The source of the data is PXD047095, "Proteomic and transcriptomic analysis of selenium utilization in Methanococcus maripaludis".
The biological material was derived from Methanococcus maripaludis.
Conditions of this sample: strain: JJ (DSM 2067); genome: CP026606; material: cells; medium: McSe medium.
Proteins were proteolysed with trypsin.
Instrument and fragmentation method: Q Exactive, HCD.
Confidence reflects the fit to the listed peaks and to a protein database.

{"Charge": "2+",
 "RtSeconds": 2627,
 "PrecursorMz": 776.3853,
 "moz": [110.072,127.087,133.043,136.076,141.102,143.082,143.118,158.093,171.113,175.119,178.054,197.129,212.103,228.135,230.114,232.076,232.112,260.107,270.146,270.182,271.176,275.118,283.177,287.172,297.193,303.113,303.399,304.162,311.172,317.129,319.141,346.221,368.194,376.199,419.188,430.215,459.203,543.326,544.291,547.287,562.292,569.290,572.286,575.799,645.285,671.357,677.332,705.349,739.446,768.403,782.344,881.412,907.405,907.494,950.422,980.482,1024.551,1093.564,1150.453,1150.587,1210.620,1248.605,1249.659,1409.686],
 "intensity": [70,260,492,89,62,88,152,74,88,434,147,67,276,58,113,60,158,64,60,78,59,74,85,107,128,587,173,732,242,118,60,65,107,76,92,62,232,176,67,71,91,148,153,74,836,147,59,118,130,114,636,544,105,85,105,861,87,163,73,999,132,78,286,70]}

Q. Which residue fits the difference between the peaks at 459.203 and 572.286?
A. The two peaks differ by 113.083; this matches leucine or isoleucine (L/I), residue mass 113.084.

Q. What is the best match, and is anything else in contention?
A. AAC(cam)VGIVVHPEDER
Confidence in the match: firm, 99%

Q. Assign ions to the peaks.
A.
175.119: y1
304.162: y2
419.188: y3
645.285: y5
782.344: y6
881.412: y7
980.482: y8
1093.564: y9
547.287: y9 2+
1150.587: y10
575.799: y10 2+
1249.659: y11
1409.686: y12
705.349: y12 2+
143.082: b2
303.113: b3
459.203: b5
572.286: b6
671.357: b7
1248.605: b12
158.093: y1-NH3
275.118: a3
544.291: a6
143.118: int(GI-CO)
171.113: int(GI)
232.076: int(AC(cam))
232.112: int(C(cam)V-CO)
260.107: int(C(cam)V)
270.182: int(VGI)
317.129: int(C(cam)VG)
430.215: int(C(cam)VGI)
110.072: imm. H
133.043: imm. C(cam)

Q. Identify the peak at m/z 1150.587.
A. m/z 1150.587 is due to y10, that is, the last 10 residues (GIVVHPEDER), charge 1+.

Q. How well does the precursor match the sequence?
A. A theoretical m/z of 776.3828 puts the error at +3.2 ppm.

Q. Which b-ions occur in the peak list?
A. b2, b3, b5, b6, b7 and b12.

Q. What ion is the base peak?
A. The ion y10 gives the peak at m/z 1150.587; it corresponds to the last 10 residues (GIVVHPEDER), charge 1+.